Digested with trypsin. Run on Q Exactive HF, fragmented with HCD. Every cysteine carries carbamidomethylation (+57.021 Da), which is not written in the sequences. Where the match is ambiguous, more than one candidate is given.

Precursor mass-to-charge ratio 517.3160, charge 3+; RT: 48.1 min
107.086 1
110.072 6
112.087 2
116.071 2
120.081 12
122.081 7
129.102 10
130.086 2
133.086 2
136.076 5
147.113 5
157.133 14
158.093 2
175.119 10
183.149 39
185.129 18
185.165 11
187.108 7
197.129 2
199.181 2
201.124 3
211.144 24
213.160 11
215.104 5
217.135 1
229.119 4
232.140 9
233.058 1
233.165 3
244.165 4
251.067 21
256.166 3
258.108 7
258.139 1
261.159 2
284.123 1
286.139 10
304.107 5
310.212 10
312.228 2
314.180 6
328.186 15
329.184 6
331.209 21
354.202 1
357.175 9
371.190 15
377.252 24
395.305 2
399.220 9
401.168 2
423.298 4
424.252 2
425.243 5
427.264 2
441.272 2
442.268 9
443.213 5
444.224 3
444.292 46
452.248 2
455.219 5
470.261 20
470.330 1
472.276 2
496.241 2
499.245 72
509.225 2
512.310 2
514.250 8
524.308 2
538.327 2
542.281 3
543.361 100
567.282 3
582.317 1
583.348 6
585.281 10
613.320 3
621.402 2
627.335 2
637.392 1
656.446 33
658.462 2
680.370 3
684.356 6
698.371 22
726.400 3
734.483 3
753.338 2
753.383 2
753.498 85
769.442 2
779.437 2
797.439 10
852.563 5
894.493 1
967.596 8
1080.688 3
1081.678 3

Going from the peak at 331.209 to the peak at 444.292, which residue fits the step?
The residue matching the gap of 113.083 is leucine or isoleucine (L/I), residue mass 113.084.

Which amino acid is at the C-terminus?
Arginine (R)

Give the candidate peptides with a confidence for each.
LAADVLDVPIVIVGR (confidence 99%)

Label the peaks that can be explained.
175.12  y(1)
232.14  y(2)
331.21  y(3)
444.29  y(4)
543.36  y(5)
656.45  y(6)
753.50  y(7)
377.25  y(7)²⁺
852.56  y(8)
967.60  y(9)
1080.69  y(10)
185.13  b(2)
256.17  b(3)
371.19  b(4)
470.26  b(5)
583.35  b(6)
698.37  b(7)
797.44  b(8)
894.49  b(9)
158.09  y(1)-NH3
314.18  y(3)-NH3
427.26  y(4)-NH3
452.25  b(5)-H2O
779.44  b(8)-H2O
157.13  a(2)
442.27  a(5)
769.44  a(8)
183.15  internal PI-CO
185.17  internal VL-CO
187.11  internal DV-CO
197.13  internal VP
201.12  internal LD-CO
211.14  internal PI
213.16  internal VL
215.10  internal DV
229.12  internal LD
258.11  internal AAD
286.14  internal ADV
310.21  internal VPI
312.23  internal VIV
328.19  internal DVL
357.18  internal AADV
423.30  internal PIVI
443.21  internal DVLD
112.09  immonium R-NH3

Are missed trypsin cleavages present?
It has none.

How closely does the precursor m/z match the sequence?
+1.4 ppm, based on a calculated m/z of 517.3153.

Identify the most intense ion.
At m/z 543.361 the ion is y(5), which denotes the last 5 residues (VIVGR), charge 1+.

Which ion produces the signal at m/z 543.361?
At m/z 543.361 the ion is y(5), which denotes the last 5 residues (VIVGR), charge 1+.